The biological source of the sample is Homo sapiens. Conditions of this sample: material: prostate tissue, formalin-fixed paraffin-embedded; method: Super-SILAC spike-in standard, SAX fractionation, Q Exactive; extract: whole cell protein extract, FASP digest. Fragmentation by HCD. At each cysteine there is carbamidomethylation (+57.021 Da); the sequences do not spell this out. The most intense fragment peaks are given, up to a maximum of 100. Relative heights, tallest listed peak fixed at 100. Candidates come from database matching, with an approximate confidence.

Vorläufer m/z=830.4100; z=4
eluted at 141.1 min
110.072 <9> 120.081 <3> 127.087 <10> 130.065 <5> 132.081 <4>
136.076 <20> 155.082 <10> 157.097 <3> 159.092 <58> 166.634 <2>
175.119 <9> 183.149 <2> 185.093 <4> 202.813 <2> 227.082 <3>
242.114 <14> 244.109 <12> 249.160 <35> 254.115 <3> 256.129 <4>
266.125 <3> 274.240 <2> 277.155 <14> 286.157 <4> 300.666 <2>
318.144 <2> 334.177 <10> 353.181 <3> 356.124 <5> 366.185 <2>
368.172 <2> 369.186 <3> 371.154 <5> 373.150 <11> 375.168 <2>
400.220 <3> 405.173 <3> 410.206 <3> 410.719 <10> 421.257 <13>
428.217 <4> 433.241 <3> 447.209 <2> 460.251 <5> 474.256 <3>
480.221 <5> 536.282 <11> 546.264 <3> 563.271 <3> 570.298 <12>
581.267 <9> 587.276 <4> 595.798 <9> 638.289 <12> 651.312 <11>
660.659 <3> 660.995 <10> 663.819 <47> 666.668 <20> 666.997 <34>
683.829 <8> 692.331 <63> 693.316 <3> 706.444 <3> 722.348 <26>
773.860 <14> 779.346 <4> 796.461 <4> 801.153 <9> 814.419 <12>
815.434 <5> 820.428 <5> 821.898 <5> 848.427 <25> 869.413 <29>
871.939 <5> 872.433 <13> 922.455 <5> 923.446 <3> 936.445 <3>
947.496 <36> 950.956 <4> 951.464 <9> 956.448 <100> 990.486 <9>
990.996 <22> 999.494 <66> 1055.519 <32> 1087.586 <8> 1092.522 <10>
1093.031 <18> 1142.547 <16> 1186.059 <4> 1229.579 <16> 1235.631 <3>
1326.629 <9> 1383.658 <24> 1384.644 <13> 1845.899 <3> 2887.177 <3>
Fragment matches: 175.119 -> y1 | 421.257 -> y3 | 536.282 -> y4 | 651.312 -> y5 | 722.348 -> y6 | 869.413 -> y7 | 956.448 -> y8 | 1055.519 -> y9 | 1142.547 -> y10 | 1229.579 -> y11 | 1326.629 -> y12 | 663.819 -> y12^2+ | 1383.658 -> y13 | 692.331 -> y13^2+ | 773.860 -> y14^2+ | 563.271 -> y10-NH3^2+ | 821.898 -> y15-NH3^2+ | 1235.631 -> y22-H2O^2+ | 127.087 -> int. GP-CO | 155.082 -> int. GP | 157.097 -> int. PS-CO | 185.093 -> int. PS | 242.114 -> int. GPS | 249.160 -> int. LY-CO | 277.155 -> int. LY | 318.144 -> int. YGP | 334.177 -> int. LYG | 120.081 -> Imm-F | 136.076 -> Imm-Y | 159.092 -> Imm-W
Likeliest peptide: SN[+0.9840]STARNVTWKLGSRLYGPSSVSFADDFVR
Posterior probability: 0.50
Competing matches: SNSTARN[+0.9840]VTWKLGSRLYGPSSVSFADDFVR, 0.30; SNSTARNVTWKLGSRLYGPSSVSFADDFVR at M+1, 0.10
Protein match: Serpin H1 (SERPINH1, P50454)
Protein positions: 119-148
Taxon: Homo sapiens
Precursor neutral mass: 3317.611 Da